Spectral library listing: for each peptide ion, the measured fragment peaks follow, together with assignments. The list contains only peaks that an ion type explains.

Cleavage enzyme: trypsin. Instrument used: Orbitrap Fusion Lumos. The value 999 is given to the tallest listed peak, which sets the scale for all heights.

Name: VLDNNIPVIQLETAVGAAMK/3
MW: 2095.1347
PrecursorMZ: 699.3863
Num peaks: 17
185.164 271 a2
197.128 460 PV internal
213.160 206 b2
242.149 257 IQ internal
438.272 303 PVIQ internal
457.204 268 LDNN internal
477.248 620 y5
539.247 285 b5-17
556.273 462 b5
576.315 422 y6
647.351 430 y7
652.328 999 b6-17
669.353 632 b6
748.398 759 y8
865.467 536 b8
877.442 893 y9
990.526 421 y10
Certainty: 0.99

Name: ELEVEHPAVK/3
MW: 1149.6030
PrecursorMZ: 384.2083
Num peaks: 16
110.071 331 Imm-H
129.102 291 y1-18
130.086 241 y1-17
147.113 311 y1
215.139 321 a2
225.124 107 b2-18
246.181 264 y2
268.166 185 PAV internal
317.219 155 y3
366.178 145 VEH internal
414.271 999 y4
551.329 323 y5
662.359 219 y6-18
680.368 247 y6
779.439 112 y7
890.470 141 y8-18
Certainty: 0.99

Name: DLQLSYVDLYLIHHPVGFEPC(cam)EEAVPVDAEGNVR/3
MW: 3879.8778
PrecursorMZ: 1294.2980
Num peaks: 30
201.123 268 a2
229.118 187 b2
242.150 81 LQ internal
275.125 56 HH internal
357.176 370 b3
445.251 177 y4
470.259 71 b4
539.281 88 b5-18
557.291 52 b5
574.290 48 y5
587.212 46 PC(cam)EEA internal
645.329 596 y6
702.342 74 b6-18
760.354 86 y7
939.462 80 y9-17
956.473 999 y9
1055.538 115 y10
1126.584 189 y11
1145.536 50 y21-18^2
1146.022 46 y21-17^2
1255.617 83 y12
1384.653 70 y13
1641.734 210 y15
1974.881 106 y18
2308.081 90 y21
2834.356 78 y25
3062.465 89 y27
3161.516 142 y28
3411.598 134 y30
3524.698 86 y31
Certainty: 0.99

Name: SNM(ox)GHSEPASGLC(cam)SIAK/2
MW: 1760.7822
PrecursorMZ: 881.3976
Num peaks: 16
147.113 313 y1
202.084 175 b2
218.150 349 y2
240.134 169 SGL-18 internal
258.145 270 SGL internal
418.265 187 y4
536.210 169 b11^2
578.288 284 y5
695.273 338 b7-64
759.268 343 b7
872.402 185 p-18^2
872.887 272 p-17^2
1003.520 999 y10
1071.405 390 b11
1132.564 213 y11
1219.591 415 y12
Certainty: 0.90
Other contenders: SNM(ox)GHSEPASGLC(cam)SLAK	0.05